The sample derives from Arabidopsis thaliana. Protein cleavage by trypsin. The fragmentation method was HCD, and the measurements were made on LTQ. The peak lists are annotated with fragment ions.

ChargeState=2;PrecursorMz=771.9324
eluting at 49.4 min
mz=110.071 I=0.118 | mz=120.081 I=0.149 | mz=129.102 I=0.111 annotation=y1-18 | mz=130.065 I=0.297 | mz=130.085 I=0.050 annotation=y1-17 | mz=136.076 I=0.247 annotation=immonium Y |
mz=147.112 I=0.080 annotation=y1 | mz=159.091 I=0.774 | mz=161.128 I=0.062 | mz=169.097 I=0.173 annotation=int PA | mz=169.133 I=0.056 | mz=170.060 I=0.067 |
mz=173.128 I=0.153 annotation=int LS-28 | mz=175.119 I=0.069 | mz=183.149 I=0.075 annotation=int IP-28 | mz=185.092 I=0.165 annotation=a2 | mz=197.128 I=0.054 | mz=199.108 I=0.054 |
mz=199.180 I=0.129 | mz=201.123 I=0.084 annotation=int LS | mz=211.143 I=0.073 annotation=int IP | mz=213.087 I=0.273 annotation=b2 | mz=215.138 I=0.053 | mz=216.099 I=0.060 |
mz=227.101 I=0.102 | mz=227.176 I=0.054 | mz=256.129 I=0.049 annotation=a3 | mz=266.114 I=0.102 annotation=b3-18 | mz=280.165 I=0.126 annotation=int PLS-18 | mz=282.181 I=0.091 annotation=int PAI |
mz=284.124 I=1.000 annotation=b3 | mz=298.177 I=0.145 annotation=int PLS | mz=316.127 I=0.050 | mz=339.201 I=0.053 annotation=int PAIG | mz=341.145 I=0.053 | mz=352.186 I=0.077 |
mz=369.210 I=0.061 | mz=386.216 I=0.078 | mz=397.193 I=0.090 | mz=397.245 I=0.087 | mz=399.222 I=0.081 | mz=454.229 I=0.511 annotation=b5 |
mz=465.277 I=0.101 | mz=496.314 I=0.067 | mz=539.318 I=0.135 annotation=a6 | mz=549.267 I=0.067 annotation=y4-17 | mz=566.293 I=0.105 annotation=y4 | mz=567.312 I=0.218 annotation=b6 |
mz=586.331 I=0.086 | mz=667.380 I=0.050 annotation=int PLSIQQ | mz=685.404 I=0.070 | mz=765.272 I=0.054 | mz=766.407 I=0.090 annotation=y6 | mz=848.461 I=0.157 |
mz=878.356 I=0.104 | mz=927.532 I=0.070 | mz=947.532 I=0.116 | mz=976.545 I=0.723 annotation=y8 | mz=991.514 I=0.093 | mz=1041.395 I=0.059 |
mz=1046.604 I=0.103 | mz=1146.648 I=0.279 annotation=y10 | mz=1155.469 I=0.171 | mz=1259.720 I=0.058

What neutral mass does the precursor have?
1541.850 Da, from (m/z − 1.00728) × 2.

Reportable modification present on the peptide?
No, none.

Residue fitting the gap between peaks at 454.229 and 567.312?
Subtraction gives 113.083, which matches the residue mass of leucine or isoleucine (L/I) (113.084).

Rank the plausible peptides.
DPAIGIPLSIQQYK [0.99]

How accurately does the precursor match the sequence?
The expected m/z is 771.9299, making the error +3.2 ppm.

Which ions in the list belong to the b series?
b2, b3, b5 and b6.

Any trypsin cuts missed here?
There are none.

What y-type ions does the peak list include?
y1, y4, y6, y8 and y10.